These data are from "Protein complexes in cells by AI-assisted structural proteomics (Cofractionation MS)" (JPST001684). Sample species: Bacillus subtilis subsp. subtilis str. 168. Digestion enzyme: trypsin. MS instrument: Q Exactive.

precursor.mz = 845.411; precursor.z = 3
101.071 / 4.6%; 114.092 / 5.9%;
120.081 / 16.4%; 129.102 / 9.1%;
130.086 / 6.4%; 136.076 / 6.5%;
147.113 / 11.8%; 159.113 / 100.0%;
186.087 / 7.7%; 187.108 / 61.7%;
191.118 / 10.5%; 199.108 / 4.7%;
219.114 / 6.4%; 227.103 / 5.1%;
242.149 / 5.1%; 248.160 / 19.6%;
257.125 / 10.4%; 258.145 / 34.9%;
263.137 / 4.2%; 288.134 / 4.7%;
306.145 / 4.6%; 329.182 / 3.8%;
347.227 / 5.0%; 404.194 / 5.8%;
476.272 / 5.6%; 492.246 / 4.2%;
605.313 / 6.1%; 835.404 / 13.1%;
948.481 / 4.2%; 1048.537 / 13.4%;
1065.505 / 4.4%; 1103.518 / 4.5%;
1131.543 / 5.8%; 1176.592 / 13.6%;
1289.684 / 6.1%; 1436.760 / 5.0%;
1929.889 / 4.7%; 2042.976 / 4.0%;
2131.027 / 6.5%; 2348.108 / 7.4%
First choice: SVAFSLQYVNPEQTLTEEEVTK with a sodium ion in place of a proton (+21.982 Da); the site is not settled
Reliability: 90%
Protein match: Phenylalanine--tRNA ligase beta subunit (pheT, P17922); Residues: 764-785; Protein's organism: Bacillus subtilis
Peak annotations: 147.11 (y1) | 248.16 (y2) | 347.23 (y3) | 476.27 (y4) | 605.31 (y5) | 835.40 (y7) | 948.48 (y8) | 2042.98 (y17) | 1065.51 (y18++) | 2348.11 (y20) | 187.11 (b2) | 258.15 (b3) | 492.25 (b5) | 129.10 (y1-H2O) | 130.09 (y1-NH3) | 159.11 (a2) | 191.12 (int. AF-CO) | 219.11 (int. AF) | 242.15 (int. LQ) | 263.14 (int. YV) | 288.13 (int. AFS-H2O) | 306.15 (int. AFS) | 329.18 (int. SLQ) | 101.07 (imm(Q)) | 120.08 (imm(F)) | 136.08 (imm(Y))